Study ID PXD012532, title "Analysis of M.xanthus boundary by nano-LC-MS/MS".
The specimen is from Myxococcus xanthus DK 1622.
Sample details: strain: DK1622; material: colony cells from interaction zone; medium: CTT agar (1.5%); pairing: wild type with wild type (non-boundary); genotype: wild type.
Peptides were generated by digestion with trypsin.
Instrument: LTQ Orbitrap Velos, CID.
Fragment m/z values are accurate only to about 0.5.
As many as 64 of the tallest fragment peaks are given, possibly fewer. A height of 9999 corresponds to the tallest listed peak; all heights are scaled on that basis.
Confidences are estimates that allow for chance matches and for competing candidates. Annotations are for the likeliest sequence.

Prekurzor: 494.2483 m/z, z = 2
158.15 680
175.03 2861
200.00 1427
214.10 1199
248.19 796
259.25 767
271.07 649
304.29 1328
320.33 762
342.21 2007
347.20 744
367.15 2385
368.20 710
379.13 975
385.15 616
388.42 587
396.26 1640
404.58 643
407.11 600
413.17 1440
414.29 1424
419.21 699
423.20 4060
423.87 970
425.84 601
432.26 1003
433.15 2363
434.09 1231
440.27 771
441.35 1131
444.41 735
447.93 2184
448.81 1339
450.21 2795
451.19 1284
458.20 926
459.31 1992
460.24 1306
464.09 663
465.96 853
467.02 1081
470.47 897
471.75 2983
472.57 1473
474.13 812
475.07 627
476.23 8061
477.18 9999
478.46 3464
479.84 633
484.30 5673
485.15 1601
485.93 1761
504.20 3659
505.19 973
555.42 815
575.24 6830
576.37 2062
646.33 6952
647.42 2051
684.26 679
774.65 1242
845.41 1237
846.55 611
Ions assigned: y1 (175.03), y3 (433.15), y4 (504.20), y5 (575.24), y6 (646.33), y8 (845.41), y8++ (423.20), b3 (214.10), b4 (342.21), b5 (413.17), b6 (484.30), b8 (684.26), y1-NH3 (158.15), a5 (385.15), y4 13C (505.19), y5 13C (576.37), y6 13C (647.42), y8 13C (846.55)
Peptide call: AAAQAAAEER
Est. probability: 0.99
Elemental formula: C39H66N14O16
Monoisotopic mass: 986.4781 Da
Species: Myxococcus xanthus
Observed mass: 986.482 Da
Residues whose order the peaks leave open: none